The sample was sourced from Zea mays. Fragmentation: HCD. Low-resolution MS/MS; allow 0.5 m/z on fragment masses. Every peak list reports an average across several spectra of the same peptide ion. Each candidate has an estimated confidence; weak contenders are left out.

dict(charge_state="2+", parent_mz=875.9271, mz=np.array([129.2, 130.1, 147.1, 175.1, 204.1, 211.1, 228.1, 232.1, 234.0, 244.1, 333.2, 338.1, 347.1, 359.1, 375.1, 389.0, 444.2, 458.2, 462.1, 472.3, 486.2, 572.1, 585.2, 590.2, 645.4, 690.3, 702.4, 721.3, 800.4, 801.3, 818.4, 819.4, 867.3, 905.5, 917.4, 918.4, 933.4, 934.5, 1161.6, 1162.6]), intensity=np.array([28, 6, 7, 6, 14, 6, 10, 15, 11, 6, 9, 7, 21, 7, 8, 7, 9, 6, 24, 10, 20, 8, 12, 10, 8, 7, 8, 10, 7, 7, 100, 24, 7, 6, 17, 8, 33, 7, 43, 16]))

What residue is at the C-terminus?
Lysine (K)

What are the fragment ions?
y1 at 147.1 | a2 at 204.1 | b2 at 232.1 | y2 at 234.0 | y3 at 333.2 | b3 at 347.1 | y4-NH3 or b4-H2O at 444.2 | b4 at 462.1 | b5-H2O at 572.1 | b5 at 590.2 | y11^2+ at 645.4 | y6 at 721.3 | y7-H2O at 800.4 | y7 at 818.4 | y7 isotope at 819.4 | y8 at 917.4 | y8 isotope at 918.4 | b8 at 933.4 | b8 isotope at 934.5 | y10 at 1161.6 | y10 isotope at 1162.6

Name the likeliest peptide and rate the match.
C(cam)ADDKPFVPPYQVSK (almost certain)

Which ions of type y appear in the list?
y1, y2, y3, y6, y7, y8, y10 and y11.

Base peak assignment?
Identity of m/z 818.4: y7 - the last 7 residues (PPYQVSK), charge 1+.

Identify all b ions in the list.
b2, b3, b4, b5 and b8.